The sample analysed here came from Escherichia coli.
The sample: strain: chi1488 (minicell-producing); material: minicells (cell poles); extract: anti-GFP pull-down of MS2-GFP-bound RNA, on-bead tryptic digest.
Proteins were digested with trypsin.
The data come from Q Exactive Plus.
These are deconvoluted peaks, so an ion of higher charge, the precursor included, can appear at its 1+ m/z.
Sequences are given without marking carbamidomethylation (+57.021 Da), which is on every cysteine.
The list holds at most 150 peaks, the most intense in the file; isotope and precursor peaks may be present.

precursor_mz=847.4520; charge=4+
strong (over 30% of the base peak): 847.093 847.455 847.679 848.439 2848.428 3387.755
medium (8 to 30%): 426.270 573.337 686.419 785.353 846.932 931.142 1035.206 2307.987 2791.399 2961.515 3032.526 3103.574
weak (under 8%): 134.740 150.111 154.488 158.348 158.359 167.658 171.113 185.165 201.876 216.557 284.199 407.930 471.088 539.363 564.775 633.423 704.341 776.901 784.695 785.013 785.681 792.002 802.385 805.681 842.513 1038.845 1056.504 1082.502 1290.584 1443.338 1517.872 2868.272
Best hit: GIIAALGPDGKPSRIVVIYTTGSQATMDERNR (prob. 0.60) / anything else (prob. 0.40)
Annotation: 171.113 (b2) | 284.199 (b3) | 426.270 (b5) | 539.363 (b6) | 847.455 (prec^4+) | 931.142 (y25^3+) | 1035.206 (y29^3+) | 2791.399 (y25) | 2848.428 (y26) | 2961.515 (y27) | 3032.526 (y28) | 3103.574 (y29)